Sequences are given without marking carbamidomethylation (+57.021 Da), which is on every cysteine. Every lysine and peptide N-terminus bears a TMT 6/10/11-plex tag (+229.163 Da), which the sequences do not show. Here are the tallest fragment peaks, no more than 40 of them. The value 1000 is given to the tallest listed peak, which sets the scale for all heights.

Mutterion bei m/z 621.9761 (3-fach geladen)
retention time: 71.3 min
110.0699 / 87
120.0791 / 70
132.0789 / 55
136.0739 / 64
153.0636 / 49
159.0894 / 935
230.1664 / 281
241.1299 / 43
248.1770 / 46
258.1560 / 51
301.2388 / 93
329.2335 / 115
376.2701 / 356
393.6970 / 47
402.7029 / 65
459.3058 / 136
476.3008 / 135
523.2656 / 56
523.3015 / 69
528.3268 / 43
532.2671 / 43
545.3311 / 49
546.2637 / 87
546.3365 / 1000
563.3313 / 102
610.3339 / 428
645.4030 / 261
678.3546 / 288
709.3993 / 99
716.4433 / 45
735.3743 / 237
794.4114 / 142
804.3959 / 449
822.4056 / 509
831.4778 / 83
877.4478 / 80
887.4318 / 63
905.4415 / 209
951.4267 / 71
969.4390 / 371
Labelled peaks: y1 +K (376.2701); y2 +M(ox) (523.3015); y3 +S (610.3339); y4 +V (709.3993); b1 +V (329.2335); b2 +F (476.3008); b3 +S (563.3313); b4 +D (678.3546); b5 +G (735.3743); b6 +S (822.4056); b7 +M(ox) (969.4390); y2-CH4SO (459.3058); y3-CH4SO (546.3365); y4-CH4SO (645.4030); y5-CH4SO (831.4778); b6-H2O (804.3959); b7-CH4SO (905.4415); b7-H2O (951.4267); a1 (301.2388); a6 (794.4114); Imm-F (120.0791); Imm-W (159.0894); cleaved tag (230.1664)
Peptide call: VFSDGSM(ox)WVSM(ox)K [confident, 99%]
Elemental formula: C77[13C]8H132N16[15N]2O24S2; Calculated monoisotopic mass: 1862.9312 Da; Mass error: -13.3 ppm; Matched intensity: 87%; Bond coverage: 11 of 11; Order not fixed by the main ion series: none

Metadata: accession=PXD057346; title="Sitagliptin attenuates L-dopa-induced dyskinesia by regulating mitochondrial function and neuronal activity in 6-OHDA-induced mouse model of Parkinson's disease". The material is from Mus musculus. Sample conditions: run type: fraction series; material: striatum; mixed conditions: vehicle + L-dopa and sitagliptin + L-dopa; fraction: fraction 11. The digestion used trypsin. Setup: Orbitrap Exploris 240, HCD.